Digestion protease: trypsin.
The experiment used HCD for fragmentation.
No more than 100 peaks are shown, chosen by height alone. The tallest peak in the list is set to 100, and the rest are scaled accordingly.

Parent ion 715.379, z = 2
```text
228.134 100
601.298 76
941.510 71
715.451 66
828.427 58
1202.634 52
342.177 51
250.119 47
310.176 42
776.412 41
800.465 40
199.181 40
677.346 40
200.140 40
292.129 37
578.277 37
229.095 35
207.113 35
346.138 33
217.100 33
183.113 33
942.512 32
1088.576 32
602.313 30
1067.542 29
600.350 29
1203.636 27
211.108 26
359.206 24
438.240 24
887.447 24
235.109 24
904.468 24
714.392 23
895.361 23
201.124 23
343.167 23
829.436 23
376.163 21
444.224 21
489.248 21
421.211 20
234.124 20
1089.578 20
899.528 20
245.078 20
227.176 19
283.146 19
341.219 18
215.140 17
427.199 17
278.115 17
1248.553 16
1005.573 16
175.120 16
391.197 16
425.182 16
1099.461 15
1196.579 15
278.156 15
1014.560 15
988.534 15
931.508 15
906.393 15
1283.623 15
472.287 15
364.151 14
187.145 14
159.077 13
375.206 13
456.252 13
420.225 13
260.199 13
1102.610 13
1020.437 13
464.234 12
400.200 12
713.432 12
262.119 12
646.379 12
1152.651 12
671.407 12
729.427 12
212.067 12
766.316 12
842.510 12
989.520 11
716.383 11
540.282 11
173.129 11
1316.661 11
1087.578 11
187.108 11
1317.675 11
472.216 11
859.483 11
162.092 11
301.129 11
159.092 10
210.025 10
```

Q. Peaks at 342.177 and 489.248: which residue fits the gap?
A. Observed 147.071, residue mass 147.068, matched to phenylalanine (F).

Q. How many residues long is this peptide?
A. 11 residues long.

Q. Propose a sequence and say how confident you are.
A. INNFLNIYQYK
Estimated confidence: 99%
Other candidates: none in contention

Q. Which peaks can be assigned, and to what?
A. y2 at 310.176, y3 at 438.240, y4 at 601.298, y6 at 828.427, y7 at 941.510, y8 at 1088.576, y9 at 1202.634, y10 at 1316.661, b2 at 228.134, b3 at 342.177, b4 at 489.248, y3-H2O at 420.225, y3-NH3 at 421.211, b2-NH3 at 211.108, b4-NH3 at 472.216, a2 at 200.140, int(LNI) at 341.219, int(NFL) at 375.206, int(NNF) at 376.163, int(NIY) at 391.197, y6 iso1 at 829.436, y7 iso1 at 942.512, y8 iso1 at 1089.578, y9 iso1 at 1203.636, y10 iso1 at 1317.675
Probable co-eluting peptide: DAPDHQELNLDVSLQLPSR [z=3] - y1 at 175.120, y3 at 359.206, y4 at 472.287, y5 at 600.350, y6 at 713.432, y7 at 800.465, y8 at 899.528, b8 at 906.393, y9 at 1014.560, b9 at 1020.437, b11 at 1248.553